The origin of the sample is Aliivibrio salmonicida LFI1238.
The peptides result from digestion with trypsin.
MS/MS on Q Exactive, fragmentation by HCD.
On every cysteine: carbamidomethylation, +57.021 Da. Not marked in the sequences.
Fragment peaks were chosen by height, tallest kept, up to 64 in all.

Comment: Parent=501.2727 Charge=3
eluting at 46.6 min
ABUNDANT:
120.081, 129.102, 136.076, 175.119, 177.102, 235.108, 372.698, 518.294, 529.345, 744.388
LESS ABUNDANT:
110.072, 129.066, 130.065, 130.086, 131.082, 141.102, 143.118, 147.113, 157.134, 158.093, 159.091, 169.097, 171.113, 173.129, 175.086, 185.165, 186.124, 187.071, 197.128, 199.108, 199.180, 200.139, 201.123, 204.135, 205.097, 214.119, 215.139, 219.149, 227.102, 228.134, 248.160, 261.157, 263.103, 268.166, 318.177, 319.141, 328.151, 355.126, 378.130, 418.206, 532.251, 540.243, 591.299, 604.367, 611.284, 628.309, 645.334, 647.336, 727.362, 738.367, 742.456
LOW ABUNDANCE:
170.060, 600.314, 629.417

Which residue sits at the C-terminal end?
R = arginine.

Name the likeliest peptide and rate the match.
1. GFNVNLIPETLER | 99%

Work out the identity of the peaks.
imm. F at 120.081, y1-17 at 158.093, y1 at 175.119, a2 at 177.102, internal NV-28 at 186.124, internal TL-18 at 197.128, internal PE-28 at 199.108, internal NL-28 at 200.139, b2 at 205.097, internal NV at 214.119, internal TL at 215.139, internal PE at 227.102, internal NL at 228.134, b3 at 319.141, internal PET at 328.151, y6^2+ at 372.698, b4 at 418.206, y4 at 518.294, b5 at 532.251, b6-17 at 628.309, b6 at 645.334, y5 at 647.336, y6-17 at 727.362, y6 at 744.388

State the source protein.
Riboflavin synthase (ribE, B6EKI2), residues 155 to 167.

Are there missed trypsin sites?
No.